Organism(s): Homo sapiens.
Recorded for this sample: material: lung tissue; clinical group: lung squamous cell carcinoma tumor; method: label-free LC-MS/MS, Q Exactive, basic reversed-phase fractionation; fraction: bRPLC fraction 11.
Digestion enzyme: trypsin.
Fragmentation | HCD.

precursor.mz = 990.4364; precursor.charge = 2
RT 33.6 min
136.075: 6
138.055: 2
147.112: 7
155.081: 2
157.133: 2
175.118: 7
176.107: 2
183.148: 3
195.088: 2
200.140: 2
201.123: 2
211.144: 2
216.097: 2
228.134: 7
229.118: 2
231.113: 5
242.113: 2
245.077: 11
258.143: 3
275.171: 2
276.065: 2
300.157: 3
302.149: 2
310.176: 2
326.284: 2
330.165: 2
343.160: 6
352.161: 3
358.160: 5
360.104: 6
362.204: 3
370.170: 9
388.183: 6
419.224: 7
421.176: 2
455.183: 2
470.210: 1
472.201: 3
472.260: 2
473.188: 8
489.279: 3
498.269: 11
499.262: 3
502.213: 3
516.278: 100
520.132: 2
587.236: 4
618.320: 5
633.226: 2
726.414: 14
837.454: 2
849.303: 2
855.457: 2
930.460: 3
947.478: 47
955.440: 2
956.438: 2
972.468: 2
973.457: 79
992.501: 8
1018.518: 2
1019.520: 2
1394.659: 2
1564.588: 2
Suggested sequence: (+43.01)-AIDEDC(+57.02)SQYEPIPGSQK
Confidence: 99%
Molecular formula: C82H126N22O33S | Bond coverage: 12 of 16 | Protein match: Complement component C8 alpha chain (C8A, P07357) | Organism: Homo sapiens | Stretches of unproven order: A1-I2, C6-Q8, P11-I12
Assigned peaks:
147.112: y(1)+
275.171: y(2)+
362.204: y(3)+
419.224: y(4)+
516.278: y(5)+
726.414: y(7)+
855.457: y(8)+
1018.518: y(9)+
228.134: b(2)+
343.160: b(3)+
472.201: b(4)+
587.236: b(5)+
258.143: y(2)-NH3+
498.269: y(5)-H2O+
200.140: a(2)+
155.081: internal PG
183.148: internal PI-CO
201.123: internal ID-CO
211.144: internal PI
216.097: internal SQ
229.118: internal ID
242.113: internal PGS
245.077: internal DE
276.065: internal DC(+57.02)
358.160: internal IDE
360.104: internal DED
370.170: internal PGSQ
473.188: internal IDED
520.132: internal DEDC(+57.02)
136.075: Y immonium
1019.520: y(9)+ isotope